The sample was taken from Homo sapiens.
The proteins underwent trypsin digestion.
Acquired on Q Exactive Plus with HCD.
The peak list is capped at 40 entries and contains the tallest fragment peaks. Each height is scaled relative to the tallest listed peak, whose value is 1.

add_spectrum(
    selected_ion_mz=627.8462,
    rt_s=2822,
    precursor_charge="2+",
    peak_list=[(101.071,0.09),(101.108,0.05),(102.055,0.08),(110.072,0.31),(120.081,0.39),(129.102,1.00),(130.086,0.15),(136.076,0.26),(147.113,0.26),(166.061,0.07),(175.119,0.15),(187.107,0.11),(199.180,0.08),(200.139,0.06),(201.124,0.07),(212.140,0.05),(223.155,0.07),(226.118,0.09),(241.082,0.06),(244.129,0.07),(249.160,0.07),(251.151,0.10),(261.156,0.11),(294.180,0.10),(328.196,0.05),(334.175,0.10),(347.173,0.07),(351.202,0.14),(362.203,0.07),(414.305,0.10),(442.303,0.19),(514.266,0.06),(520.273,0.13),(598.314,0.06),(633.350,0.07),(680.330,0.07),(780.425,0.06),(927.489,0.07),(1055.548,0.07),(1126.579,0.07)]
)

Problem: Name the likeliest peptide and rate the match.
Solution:
* KAQFFLGTTNK | 0.99

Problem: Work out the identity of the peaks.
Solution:
ion	m/z
immonium Q	101.071
a1	101.108
immonium F	120.081
y1-H2O	129.102
y1-NH3	130.086
y1	147.113
b2	200.139
y2-NH3	244.129
y2	261.156
b3	328.196
int(AQF)	347.173
y3	362.203
y5	520.273
y6	633.350
y7	780.425
y8	927.489
y9	1055.548
y10	1126.579

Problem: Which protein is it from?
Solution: Armadillo repeat-containing protein 1 (ARMC1, Q9NVT9), residues 130 to 140.

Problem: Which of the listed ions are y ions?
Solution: y1, y2, y3, y5, y6, y7, y8, y9 and y10.